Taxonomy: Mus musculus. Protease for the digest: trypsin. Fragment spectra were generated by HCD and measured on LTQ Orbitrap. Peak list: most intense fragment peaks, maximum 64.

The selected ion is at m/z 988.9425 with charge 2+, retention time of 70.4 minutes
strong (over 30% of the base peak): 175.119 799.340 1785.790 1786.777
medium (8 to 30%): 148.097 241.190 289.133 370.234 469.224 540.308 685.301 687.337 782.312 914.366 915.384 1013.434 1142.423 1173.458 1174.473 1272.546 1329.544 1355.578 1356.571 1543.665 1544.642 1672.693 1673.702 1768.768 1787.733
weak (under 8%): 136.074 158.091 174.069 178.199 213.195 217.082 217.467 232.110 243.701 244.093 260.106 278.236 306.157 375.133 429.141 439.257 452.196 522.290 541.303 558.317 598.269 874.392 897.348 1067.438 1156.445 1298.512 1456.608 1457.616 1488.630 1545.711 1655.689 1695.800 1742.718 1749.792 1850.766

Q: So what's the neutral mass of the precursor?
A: Computed: 1975.870 Da. Method: (m/z − 1.00728) × 2.

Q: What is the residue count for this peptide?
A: 16 amino acid residues.

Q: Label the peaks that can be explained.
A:
175.119,y1
306.157,y2
469.224,y3
598.269,y4
685.301,y5
799.340,y6
914.366,y7
1013.434,y8
1173.458,y9
1272.546,y10
241.190,b2
370.234,b3
558.317,b5
158.091,y1-NH3
289.133,y2-NH3
452.196,y3-NH3
782.312,y6-NH3
897.348,y7-NH3
1156.445,y9-NH3
1355.578,y11-CH4SO
1672.693,y14-CH4SO
1785.790,y15-CH4SO
439.257,b4-H2O
540.308,b5-H2O
687.337,b6-H2O
213.195,a2
217.082,int ES
232.110,int VC(+57.02)-CO
260.106,int VC(+57.02)
375.133,int C(+57.02)VD
136.074,immonium Y
1356.571,y11-CH4SO M+1
1673.702,y14-CH4SO M+1

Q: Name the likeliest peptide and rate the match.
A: (+28.03)-VLESTM(+15.99)VC(+57.02)VDNSEYMR 90%

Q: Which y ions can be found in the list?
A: y1, y2, y3, y4, y5, y6, y7, y8, y9 and y10.

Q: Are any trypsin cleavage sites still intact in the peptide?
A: No, none.

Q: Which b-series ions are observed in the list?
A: b2, b3 and b5.